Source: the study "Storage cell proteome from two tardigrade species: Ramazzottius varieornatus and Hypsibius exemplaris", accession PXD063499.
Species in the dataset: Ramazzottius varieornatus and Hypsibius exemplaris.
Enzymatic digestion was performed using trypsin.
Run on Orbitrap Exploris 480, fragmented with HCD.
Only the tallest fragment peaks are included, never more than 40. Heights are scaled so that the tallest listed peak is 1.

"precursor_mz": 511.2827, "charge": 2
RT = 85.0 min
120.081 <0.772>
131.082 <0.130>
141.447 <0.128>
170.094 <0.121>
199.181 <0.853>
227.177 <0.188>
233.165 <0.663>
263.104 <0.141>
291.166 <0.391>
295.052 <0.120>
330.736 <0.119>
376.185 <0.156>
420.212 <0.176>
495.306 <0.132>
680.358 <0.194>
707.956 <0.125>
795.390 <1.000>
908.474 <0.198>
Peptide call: LLDFLESGK
ID confidence: 85%
Other possibilities: LIDFLESGK - 15%
I/L variants: identical fragment masses.
Mods: none
Theoretical neutral mass: 1020.5492 Da
Precursor mass error: +1.6 ppm
Order taken from the database: F4-L5, S7-K9
Labelled peaks, assuming the first: 795.390 y7, 199.181 a2, 120.081 Imm-F, 291.166 y3, 908.474 y8, 680.358 y6, 227.177 b2, 420.212 y4, 376.185 int. LDF, 263.104 int. DF